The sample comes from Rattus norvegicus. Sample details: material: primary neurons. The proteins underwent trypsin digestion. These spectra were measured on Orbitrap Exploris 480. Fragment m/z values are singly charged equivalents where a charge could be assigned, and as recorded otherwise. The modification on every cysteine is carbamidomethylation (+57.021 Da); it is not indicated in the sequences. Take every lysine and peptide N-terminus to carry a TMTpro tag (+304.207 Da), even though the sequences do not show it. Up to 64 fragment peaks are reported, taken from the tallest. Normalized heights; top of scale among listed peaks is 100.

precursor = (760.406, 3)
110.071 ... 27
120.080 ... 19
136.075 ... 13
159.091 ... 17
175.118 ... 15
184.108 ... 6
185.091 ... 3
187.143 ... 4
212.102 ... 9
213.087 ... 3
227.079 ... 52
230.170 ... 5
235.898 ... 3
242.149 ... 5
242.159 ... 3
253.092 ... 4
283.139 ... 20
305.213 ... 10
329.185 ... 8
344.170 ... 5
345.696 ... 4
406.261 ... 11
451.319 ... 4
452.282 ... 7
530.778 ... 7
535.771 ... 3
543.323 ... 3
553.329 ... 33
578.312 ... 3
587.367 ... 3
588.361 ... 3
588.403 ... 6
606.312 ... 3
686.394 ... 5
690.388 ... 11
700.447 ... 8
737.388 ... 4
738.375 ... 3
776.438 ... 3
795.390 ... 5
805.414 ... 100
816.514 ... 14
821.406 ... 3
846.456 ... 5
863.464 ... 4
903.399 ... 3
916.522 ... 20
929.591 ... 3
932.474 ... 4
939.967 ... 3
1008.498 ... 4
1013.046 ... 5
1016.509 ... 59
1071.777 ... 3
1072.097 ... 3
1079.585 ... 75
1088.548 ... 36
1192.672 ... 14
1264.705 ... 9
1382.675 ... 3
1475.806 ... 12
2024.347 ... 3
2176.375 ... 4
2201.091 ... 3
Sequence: TFHDPNAIYSELILWR
Confidence: highly likely
Runners-up: nothing close
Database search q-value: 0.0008
Neutral mass: 2278.196 Da
Residues whose order the peaks leave open: P5-N6, S10-E11, I13-W15
Matched peaks:
mz,ion
110.071,imm. H
120.080,imm. F
136.075,imm. Y
159.091,imm. W
175.118,y1+
184.108,int PN-CO
185.091,int DP-CO
212.102,int PN
213.087,int DP
253.092,int HD
283.139,int PNA
305.213,tag ion
344.170,y2-NH3+
345.696,b3++
406.261,b1+
553.329,b2+
587.367,y4+
690.388,b3+
700.447,y5+
805.414,b4+
916.522,y7+
1016.509,b6+
1079.585,y8+
1192.672,y9+